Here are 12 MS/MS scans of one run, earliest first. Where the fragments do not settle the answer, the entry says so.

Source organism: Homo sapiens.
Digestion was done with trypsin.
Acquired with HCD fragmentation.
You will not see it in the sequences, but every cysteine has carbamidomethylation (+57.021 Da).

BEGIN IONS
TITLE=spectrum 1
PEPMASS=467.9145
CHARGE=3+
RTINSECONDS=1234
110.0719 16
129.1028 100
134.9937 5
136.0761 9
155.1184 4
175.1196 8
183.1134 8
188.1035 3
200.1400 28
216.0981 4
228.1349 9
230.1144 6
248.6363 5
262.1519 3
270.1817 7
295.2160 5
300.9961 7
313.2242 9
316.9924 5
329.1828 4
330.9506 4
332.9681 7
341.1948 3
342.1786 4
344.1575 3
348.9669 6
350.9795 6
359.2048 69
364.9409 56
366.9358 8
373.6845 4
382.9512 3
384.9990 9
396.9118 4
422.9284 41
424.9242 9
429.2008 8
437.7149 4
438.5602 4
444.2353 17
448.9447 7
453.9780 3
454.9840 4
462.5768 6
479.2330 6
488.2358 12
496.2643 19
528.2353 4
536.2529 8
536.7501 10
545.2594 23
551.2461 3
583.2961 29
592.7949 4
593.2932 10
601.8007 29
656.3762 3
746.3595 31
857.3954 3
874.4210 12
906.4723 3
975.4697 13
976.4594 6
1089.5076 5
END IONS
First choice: AKINTQYSHPSR, near certain
Organism: Homo sapiens; Observed mass: 1400.722 Da
Interpreted peaks: 110.0719 H immonium; 136.0761 Y immonium; 175.1196 y1; 183.1134 b2-NH3; 188.1035 int NT-CO; 200.1400 b2; 216.0981 int NT; 228.1349 int IN; 230.1144 int TQ; 248.6363 y4 2+; 262.1519 y2; 295.2160 b3-H2O; 313.2242 b3; 329.1828 int INT; 341.1948 y3-H2O; 342.1786 y3-NH3; 344.1575 int NTQ; 359.2048 y3; 373.6845 y6 2+; 429.2008 y7-NH3 2+; 437.7149 y7 2+; 444.2353 y11 3+; 479.2330 y4-NH3; 488.2358 y8 2+; 496.2643 y4; 536.2529 y9-H2O 2+; 536.7501 y9-NH3 2+; 545.2594 y9 2+; 583.2961 y5; 592.7949 y10-H2O 2+; 593.2932 y10-NH3 2+; 601.8007 y10 2+; 656.3762 b6; 746.3595 y6; 857.3954 y7-NH3; 874.4210 y7; 906.4723 b8; 975.4697 y8; 1089.5076 y9

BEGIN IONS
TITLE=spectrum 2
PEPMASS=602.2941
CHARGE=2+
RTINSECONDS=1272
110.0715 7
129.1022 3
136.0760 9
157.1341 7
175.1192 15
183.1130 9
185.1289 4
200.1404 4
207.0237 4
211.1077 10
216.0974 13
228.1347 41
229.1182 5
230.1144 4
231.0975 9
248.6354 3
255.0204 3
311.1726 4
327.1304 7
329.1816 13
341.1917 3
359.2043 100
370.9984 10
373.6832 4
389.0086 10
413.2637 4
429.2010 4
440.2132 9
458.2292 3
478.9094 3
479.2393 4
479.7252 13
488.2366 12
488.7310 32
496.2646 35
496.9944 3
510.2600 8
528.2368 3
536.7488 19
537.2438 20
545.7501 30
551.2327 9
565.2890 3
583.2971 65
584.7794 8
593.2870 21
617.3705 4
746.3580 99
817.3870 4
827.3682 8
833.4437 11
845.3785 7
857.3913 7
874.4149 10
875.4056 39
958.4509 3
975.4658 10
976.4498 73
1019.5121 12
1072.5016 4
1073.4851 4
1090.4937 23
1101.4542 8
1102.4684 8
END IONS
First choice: INTQ(+0.98)YSHPSR, near certain
Organism: Homo sapiens; Observed mass: 1202.574 Da
Interpreted peaks: 110.0715 H immonium; 136.0760 Y immonium; 175.1192 y1; 200.1404 a2; 211.1077 b2-NH3; 216.0974 int NT; 228.1347 b2; 231.0975 int TQ(+0.98); 311.1726 b3-H2O; 329.1816 b3; 341.1917 y3-H2O; 359.2043 y3; 373.6832 y6 2+; 429.2010 y7-H2O 2+; 440.2132 b4-H2O; 458.2292 b4; 479.2393 y4-NH3; 479.7252 y8-H2O 2+; 488.7310 y8 2+; 496.2646 y4; 536.7488 y9-H2O 2+; 545.7501 y9 2+; 565.2890 y5-H2O; 583.2971 y5; 593.2870 parent-H2O 2+; 746.3580 y6; 817.3870 a7; 827.3682 b7-H2O; 845.3785 b7; 857.3913 y7-H2O; 875.4056 y7; 976.4498 y8; 1090.4937 y9

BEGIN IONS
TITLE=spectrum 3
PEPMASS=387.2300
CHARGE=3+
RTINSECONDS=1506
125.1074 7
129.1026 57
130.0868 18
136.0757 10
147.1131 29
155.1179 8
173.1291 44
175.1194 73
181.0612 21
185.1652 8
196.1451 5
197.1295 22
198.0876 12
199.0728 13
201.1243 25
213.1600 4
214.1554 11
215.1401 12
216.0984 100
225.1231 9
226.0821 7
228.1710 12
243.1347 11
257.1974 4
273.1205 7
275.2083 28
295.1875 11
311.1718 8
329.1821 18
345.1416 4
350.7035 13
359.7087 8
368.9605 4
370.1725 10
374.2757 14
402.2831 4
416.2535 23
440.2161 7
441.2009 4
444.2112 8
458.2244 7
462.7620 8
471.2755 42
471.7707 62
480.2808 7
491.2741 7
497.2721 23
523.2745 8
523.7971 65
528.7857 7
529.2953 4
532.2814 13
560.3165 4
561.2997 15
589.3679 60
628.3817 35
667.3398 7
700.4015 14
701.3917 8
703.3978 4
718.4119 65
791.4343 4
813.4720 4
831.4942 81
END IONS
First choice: LSKLQGEQ(+0.98)KK, long shot or LSKLQ(+0.98)GEQKK, long shot or NTLERRTLR selected as M+1, long shot
Observed mass: 1158.668 Da
Interpreted peaks (top candidate): 129.1026 y1-H2O; 130.0868 y1-NH3; 147.1131 y1; 173.1291 a2; 201.1243 b2; 257.1974 y2-H2O; 275.2083 y2; 444.2112 int GEQ(+0.98)K; 471.2755 y8-H2O 2+; 471.7707 y8-NH3 2+; 480.2808 y8 2+; 523.7971 y9 2+

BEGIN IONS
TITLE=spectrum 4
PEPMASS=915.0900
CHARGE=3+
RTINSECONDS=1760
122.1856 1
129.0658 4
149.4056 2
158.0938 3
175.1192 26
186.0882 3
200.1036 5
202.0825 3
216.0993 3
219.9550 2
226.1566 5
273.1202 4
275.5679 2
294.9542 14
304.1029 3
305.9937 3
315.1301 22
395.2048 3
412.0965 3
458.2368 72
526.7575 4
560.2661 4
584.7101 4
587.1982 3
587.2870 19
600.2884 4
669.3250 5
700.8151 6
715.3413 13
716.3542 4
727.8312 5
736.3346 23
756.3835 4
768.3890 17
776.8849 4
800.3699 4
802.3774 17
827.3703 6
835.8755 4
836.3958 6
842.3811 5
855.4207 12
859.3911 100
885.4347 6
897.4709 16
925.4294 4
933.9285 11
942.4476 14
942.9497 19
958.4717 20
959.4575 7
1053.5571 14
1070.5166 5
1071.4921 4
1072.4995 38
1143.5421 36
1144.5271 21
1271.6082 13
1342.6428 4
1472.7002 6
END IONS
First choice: (+42.01)-GAELKEVSSQESNAQANVGSQEPADR, very likely
Organism: Homo sapiens; Observed mass: 2742.248 Da
Interpreted peaks: 158.0938 y1-NH3; 175.1192 y1; 186.0882 int NA; 200.1036 int AQ; 202.0825 int SN; 216.0993 int SQ; 273.1202 y2-NH3; 458.2368 y4; 587.2870 y5; 715.3413 y6; 727.8312 b14-H2O 2+; 802.3774 y7; 836.3958 b16 2+; 859.3911 y8; 933.9285 b18-H2O 2+; 942.9497 b18 2+; 958.4717 y9; 1072.4995 y10; 1143.5421 y11; 1271.6082 y12; 1342.6428 y13; 1472.7002 b14

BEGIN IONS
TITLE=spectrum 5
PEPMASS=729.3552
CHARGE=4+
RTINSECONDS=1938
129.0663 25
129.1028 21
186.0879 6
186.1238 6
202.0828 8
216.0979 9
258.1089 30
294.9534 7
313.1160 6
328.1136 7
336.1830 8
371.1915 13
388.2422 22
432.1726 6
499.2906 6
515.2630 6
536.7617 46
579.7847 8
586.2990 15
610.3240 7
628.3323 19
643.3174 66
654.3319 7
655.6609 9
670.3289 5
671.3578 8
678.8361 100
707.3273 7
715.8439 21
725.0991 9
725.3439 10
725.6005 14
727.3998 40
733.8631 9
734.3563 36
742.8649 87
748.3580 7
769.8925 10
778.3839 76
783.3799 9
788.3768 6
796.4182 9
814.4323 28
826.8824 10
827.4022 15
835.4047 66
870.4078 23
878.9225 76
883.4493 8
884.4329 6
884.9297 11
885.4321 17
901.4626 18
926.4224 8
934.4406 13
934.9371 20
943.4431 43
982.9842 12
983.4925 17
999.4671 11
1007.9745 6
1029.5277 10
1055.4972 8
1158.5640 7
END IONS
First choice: GAELKEVSSQESNAQANVGSQEPADRGR, near certain
Organism: Homo sapiens; Observed mass: 2913.392 Da
Interpreted peaks: 129.0663 b2; 186.0879 int NA; 202.0828 int SN; 216.0979 int SQ; 258.1089 b3; 336.1830 y6 2+; 371.1915 b4; 388.2422 y3; 432.1726 int SSQE; 499.2906 b5; 515.2630 b10 2+; 536.7617 y10 2+; 579.7847 b11 2+; 586.2990 y11 2+; 610.3240 b6-H2O; 628.3323 b6; 643.3174 y12 2+; 654.3319 y6-NH3; 670.3289 y13-NH3 2+; 671.3578 y6; 678.8361 y13 2+; 707.3273 b14-NH3 2+; 715.8439 b14 2+; 725.0991 parent-NH3 4+; 725.3439 parent-NH3 4+ M+1; 725.6005 parent-NH3 4+ M+2; 727.3998 b7; 733.8631 y14-H2O 2+; 734.3563 y14-NH3 2+; 742.8649 y14 2+; 778.3839 y15 2+; 783.3799 y7-NH3; 796.4182 b8-H2O; 814.4323 b8; 835.4047 y16 2+; 870.4078 y17-NH3 2+; 878.9225 y17 2+; 883.4493 b9-H2O; 884.4329 b9-NH3; 901.4626 b9; 934.4406 y18-H2O 2+; 934.9371 y18-NH3 2+; 943.4431 y18 2+; 1029.5277 b10; 1055.4972 y10-NH3; 1158.5640 b11

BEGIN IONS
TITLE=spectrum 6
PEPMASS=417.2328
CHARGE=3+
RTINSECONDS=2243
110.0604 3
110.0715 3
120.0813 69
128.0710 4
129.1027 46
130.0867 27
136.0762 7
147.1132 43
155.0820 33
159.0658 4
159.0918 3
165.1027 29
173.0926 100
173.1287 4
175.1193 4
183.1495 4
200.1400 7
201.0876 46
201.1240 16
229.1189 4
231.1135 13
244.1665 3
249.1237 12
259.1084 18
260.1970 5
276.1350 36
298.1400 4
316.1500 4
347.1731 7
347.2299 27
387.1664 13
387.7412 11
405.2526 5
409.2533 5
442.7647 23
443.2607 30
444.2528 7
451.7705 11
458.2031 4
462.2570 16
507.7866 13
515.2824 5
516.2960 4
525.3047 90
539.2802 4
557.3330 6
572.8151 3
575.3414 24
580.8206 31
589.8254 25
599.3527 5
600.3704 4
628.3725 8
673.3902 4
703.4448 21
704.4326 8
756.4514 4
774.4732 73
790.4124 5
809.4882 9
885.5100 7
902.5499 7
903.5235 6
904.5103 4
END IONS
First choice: AEFQAKIDSIK, near certain
Organism: Homo sapiens; Observed mass: 1248.677 Da
Interpreted peaks: 120.0813 F immonium; 129.1027 y1-H2O; 130.0867 y1-NH3; 147.1132 y1; 173.0926 a2; 173.1287 int SI-CO; 200.1400 int AK; 201.0876 b2; 201.1240 int SI; 229.1189 int ID; 260.1970 y2; 276.1350 int FQ; 298.1400 int IDS-H2O; 316.1500 int IDS; 347.1731 int FQA; 347.2299 y3; 387.7412 y7 2+; 442.7647 y8-H2O 2+; 443.2607 y8-NH3 2+; 451.7705 y8 2+; 458.2031 b4-H2O; 462.2570 y4; 516.2960 y9-H2O 2+; 525.3047 y9 2+; 557.3330 y5-H2O; 575.3414 y5; 580.8206 y10-H2O 2+; 589.8254 y10 2+; 774.4732 y7; 885.5100 y8-NH3

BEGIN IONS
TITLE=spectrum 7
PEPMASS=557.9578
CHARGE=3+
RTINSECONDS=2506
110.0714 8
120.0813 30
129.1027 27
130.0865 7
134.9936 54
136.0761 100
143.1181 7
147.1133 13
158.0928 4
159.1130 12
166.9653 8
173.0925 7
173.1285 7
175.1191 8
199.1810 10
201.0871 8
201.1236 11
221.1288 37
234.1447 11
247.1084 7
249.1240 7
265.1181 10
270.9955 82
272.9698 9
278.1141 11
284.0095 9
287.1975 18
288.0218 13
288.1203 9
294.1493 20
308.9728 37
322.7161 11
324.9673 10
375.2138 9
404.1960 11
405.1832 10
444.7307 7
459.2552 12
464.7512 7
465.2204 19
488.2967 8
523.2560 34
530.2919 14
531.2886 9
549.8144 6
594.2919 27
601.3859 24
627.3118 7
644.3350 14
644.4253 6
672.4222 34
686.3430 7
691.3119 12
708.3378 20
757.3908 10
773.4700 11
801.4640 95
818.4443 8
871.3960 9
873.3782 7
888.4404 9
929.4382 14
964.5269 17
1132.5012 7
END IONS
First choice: FARLLAEYNATQM(+15.99)K, near certain
Organism: Homo sapiens; Observed mass: 1670.852 Da
Interpreted peaks: 120.0813 F immonium; 129.1027 y1-H2O; 130.0865 y1-NH3; 136.0761 Y immonium; 147.1133 y1; 173.0925 int AT; 201.0871 int AE; 278.1141 int YN; 294.1493 y2; 375.2138 b3; 404.1960 y3-H2O; 405.1832 y3-NH3; 459.2552 y4-CH4SO; 488.2967 b4; 523.2560 y4; 530.2919 y5-CH4SO; 594.2919 y5; 601.3859 b5; 644.3350 y6-CH4SO; 644.4253 a6; 672.4222 b6; 691.3119 y6-NH3; 708.3378 y6; 773.4700 a7; 801.4640 b7; 871.3960 y7; 964.5269 b8

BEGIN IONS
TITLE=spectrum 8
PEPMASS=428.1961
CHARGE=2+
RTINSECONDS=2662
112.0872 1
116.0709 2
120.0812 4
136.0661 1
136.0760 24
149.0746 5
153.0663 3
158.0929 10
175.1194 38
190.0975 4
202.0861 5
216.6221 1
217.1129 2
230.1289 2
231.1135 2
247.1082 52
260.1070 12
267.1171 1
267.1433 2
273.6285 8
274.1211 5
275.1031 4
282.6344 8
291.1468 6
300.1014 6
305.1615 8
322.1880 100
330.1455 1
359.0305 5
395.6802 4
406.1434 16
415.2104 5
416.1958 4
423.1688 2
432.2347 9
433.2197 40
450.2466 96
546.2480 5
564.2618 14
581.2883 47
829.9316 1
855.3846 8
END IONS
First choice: (-17.03)-QYMQFR, very likely
Organism: Homo sapiens; Observed mass: 854.378 Da
Interpreted peaks: 112.0872 R-NH3 immonium; 120.0812 F immonium; 136.0760 Y immonium; 158.0929 y1-NH3; 175.1194 y1; 247.1082 a2; 260.1070 int MQ; 275.1031 b2; 282.6344 y4-NH3 2+; 291.1468 y4 2+; 305.1615 y2-NH3; 322.1880 y2; 406.1434 b3; 423.1688 int YMQ; 432.2347 y3-H2O; 433.2197 y3-NH3; 450.2466 y3; 564.2618 y4-NH3; 581.2883 y4; 855.3846 parent

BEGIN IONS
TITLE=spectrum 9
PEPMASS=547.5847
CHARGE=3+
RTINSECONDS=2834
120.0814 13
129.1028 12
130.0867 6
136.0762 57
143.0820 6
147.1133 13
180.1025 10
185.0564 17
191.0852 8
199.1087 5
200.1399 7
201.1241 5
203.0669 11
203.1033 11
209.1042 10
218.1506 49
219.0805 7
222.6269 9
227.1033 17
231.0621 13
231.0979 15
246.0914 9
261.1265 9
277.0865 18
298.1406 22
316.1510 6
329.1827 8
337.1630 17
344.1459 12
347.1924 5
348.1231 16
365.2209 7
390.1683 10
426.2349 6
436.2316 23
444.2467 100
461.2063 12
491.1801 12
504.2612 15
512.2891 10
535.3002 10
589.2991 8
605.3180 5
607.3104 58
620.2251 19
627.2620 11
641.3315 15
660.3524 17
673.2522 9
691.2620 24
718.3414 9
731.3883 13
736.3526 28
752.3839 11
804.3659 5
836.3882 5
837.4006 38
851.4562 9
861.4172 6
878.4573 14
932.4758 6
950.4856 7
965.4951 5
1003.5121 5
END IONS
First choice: DDLM(+15.99)EALTEYPEAK, near certain
Organism: Homo sapiens; Observed mass: 1639.732 Da
Interpreted peaks: 129.1028 y1-H2O; 130.0867 y1-NH3; 136.0762 Y immonium; 147.1133 y1; 199.1087 int PE-CO; 200.1399 y2-H2O; 201.1241 y2-NH3; 203.0669 a2; 203.1033 int TE-CO; 218.1506 y2; 222.6269 y4 2+; 227.1033 int PE; 231.0621 b2; 231.0979 int TE; 261.1265 int LM(+15.99); 277.0865 int M(+15.99)E; 298.1406 int PEA; 316.1510 a3; 329.1827 y3-H2O; 344.1459 b3; 347.1924 y3; 348.1231 int M(+15.99)EA; 390.1683 int LM(+15.99)E; 426.2349 y4-H2O; 444.2467 y4; 461.2063 int LM(+15.99)EA; 491.1801 b4; 589.2991 y5-H2O; 607.3104 y5; 620.2251 b5; 627.2620 b6-CH4SO; 673.2522 b6-H2O; 691.2620 b6; 718.3414 y6-H2O; 736.3526 y6; 837.4006 y7; 932.4758 y8-H2O; 950.4856 y8; 1003.5121 y9-H2O

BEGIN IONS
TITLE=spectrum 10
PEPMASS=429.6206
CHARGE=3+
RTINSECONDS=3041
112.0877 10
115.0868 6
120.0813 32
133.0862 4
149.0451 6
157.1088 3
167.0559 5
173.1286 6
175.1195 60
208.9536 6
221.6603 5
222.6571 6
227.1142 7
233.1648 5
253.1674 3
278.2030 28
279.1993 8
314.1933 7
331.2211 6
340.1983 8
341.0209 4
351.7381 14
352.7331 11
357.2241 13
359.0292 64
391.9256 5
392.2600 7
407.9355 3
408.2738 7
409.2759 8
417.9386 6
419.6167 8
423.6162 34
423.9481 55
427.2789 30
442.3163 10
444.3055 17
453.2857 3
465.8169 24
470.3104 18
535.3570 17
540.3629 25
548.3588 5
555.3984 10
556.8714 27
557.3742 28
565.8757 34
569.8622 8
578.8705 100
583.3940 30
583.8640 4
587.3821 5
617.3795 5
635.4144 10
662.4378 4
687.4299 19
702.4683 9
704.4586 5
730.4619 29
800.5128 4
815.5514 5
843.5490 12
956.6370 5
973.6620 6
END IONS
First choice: LSRLIFLLRR, near certain
Organism: Homo sapiens; Observed mass: 1285.840 Da
Interpreted peaks: 112.0877 R-NH3 immonium; 120.0813 F immonium; 157.1088 y1-H2O; 173.1286 a2; 175.1195 y1; 222.6571 y3 2+; 279.1993 y4 2+; 314.1933 y2-NH3; 331.2211 y2; 340.1983 b3-NH3; 352.7331 y5 2+; 357.2241 b3; 391.9256 y9 3+; 392.2600 y9 3+ M+1; 409.2759 y6 2+; 423.6162 parent-H2O 3+; 423.9481 parent-NH3 3+; 427.2789 y3-NH3; 442.3163 a4; 444.3055 y3; 453.2857 b4-NH3; 465.8169 y7 2+; 470.3104 b4; 535.3570 y8-NH3 2+; 540.3629 y4-NH3; 548.3588 b9-NH3 2+; 555.3984 a5; 556.8714 b9 2+; 557.3742 b9 2+ M+1; 578.8705 y9-NH3 2+; 583.3940 b5; 587.3821 y9 2+; 687.4299 y5-NH3; 702.4683 a6; 704.4586 y5; 730.4619 b6; 800.5128 y6-NH3; 815.5514 a7; 843.5490 b7; 956.6370 b8

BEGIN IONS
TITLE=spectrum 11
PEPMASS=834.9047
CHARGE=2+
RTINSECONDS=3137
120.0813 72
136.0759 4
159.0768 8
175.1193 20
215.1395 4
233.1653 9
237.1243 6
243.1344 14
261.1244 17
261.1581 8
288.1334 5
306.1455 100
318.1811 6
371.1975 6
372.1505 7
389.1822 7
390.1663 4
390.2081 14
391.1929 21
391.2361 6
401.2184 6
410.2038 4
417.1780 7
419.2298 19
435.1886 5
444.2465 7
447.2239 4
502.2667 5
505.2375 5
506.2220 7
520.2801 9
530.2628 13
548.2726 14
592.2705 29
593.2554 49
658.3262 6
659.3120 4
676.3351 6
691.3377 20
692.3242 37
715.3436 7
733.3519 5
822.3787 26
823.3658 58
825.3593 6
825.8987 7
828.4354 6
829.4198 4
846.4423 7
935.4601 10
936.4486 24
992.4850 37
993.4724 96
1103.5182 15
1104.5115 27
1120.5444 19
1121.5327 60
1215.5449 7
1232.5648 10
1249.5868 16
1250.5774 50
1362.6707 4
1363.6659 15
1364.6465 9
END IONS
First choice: TGFLEQGLMVSDTN(+0.98)R, near certain
Organism: Homo sapiens; Observed mass: 1667.795 Da
Interpreted peaks: 120.0813 F immonium; 159.0768 b2; 175.1193 y1; 215.1395 int LE-CO; 243.1344 int LE; 288.1334 b3-H2O; 306.1455 b3; 318.1811 int GFL; 391.1929 y3; 391.2361 a4; 401.2184 b4-H2O; 419.2298 b4; 447.2239 int GFLE; 506.2220 y4; 520.2801 a5; 530.2628 b5-H2O; 548.2726 b5; 593.2554 y5; 658.3262 b6-H2O; 659.3120 b6-NH3; 676.3351 b6; 692.3242 y6; 715.3436 b7-H2O; 733.3519 b7; 823.3658 y7; 825.8987 parent-H2O 2+; 828.4354 b8-H2O; 829.4198 b8-NH3; 846.4423 b8; 936.4486 y8; 993.4724 y9; 1103.5182 y10-H2O; 1104.5115 y10-NH3; 1121.5327 y10; 1232.5648 y11-H2O; 1250.5774 y11; 1363.6659 y12

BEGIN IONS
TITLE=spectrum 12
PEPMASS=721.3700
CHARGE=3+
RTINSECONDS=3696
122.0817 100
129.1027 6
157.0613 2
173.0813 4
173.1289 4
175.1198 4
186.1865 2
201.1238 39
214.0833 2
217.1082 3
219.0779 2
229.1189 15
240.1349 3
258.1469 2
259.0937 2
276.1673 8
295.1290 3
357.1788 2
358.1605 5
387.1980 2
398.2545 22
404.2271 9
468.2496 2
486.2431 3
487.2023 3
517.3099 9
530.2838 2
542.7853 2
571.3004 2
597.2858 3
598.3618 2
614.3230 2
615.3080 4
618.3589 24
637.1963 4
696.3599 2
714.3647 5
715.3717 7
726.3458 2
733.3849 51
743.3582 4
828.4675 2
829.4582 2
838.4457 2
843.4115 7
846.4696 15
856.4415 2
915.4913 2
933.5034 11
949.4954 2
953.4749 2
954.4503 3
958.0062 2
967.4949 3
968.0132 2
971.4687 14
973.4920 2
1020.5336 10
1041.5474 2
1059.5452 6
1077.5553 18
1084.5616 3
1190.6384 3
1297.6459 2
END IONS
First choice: DLEEKVEQLGSSLDTLQTR selected as M+1, very likely
Organism: Homo sapiens; Observed mass: 2161.088 Da (M+1 peak)
Interpreted peaks: 175.1198 y1; 201.1238 a2; 229.1189 b2; 240.1349 int EK-H2O; 258.1469 int EK; 259.0937 int EE; 276.1673 y2; 357.1788 int VEQ; 358.1605 b3; 387.1980 y3-NH3; 404.2271 y3; 486.2431 b8 2+; 487.2023 b4; 517.3099 y4; 542.7853 b9 2+; 597.2858 b5-H2O; 618.3589 y5; 696.3599 b6-H2O; 714.3647 b6; 715.3717 parent-NH3 3+; 733.3849 y6; 828.4675 y7-H2O; 843.4115 b7; 846.4696 y7; 915.4913 y8-H2O; 933.5034 y8; 954.4503 b8-NH3; 971.4687 b8; 1020.5336 y9; 1059.5452 y10-H2O; 1077.5553 y10; 1084.5616 b9; 1190.6384 y11